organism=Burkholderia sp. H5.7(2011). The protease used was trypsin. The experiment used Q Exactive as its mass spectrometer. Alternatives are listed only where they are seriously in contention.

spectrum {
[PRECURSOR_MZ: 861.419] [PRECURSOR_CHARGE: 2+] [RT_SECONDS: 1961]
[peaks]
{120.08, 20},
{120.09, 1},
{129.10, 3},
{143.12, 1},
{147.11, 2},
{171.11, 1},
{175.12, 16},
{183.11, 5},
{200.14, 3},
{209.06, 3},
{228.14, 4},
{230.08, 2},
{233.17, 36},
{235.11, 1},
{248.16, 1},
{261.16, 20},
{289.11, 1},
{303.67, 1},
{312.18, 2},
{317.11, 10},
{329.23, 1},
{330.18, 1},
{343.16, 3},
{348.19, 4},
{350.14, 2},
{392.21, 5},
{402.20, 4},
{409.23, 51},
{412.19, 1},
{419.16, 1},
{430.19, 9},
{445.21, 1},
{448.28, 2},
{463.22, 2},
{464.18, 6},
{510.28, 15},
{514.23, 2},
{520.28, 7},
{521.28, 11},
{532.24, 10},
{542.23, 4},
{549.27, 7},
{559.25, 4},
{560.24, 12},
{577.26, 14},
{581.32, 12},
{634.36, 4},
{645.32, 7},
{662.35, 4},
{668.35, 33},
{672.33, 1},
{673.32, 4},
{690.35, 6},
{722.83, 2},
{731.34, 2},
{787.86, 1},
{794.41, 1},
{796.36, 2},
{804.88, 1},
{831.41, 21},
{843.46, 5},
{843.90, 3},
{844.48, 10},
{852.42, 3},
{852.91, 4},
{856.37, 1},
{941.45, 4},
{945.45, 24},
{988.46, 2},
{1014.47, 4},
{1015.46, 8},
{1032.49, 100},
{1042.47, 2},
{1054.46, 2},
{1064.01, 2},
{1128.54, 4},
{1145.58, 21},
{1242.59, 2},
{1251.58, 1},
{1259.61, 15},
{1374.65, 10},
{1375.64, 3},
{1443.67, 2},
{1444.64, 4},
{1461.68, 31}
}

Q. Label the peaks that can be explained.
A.
y1: 175.12
y9: 1032.49
y10: 1145.58
y11: 1259.61
y12: 1374.65
y13: 1461.68
y13++: 731.34
y14++: 804.88
b2: 261.16
b3: 348.19
b4: 463.22
b5: 577.26
b6: 690.35
y9-H2O: 1014.47
y9-NH3: 1015.46
y10-NH3: 1128.54
y11-NH3: 1242.59
y13-H2O: 1443.67
y13-NH3: 1444.64
y13-NH3++: 722.83
y14-NH3++: 796.36
b3-H2O: 330.18
b4-H2O: 445.21
b5-H2O: 559.25
b5-NH3: 560.24
b6-H2O: 672.33
b6-NH3: 673.32
a2: 233.17
a5: 549.27
parent-H2O++: 852.42
parent-NH3++: 852.91
int NI-CO: 200.14
int NI: 228.14
int DN: 230.08
int FS: 235.11
int SDN: 317.11
int DNI: 343.16
int FSD: 350.14
int SDNI: 430.19
immonium F: 120.08

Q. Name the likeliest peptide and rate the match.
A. IFSDNIANYSATSYR, probability 99%

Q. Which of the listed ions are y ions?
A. y1, y9, y10, y11, y12, y13 and y14.

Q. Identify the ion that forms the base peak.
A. The ion y9 accounts for m/z 1032.49: the last 9 residues (ANYSATSYR), charge 1+.

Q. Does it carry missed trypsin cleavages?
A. None were missed.

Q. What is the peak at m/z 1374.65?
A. The signal at m/z 1374.65 is annotated y12: the last 12 residues (DNIANYSATSYR), charge 1+.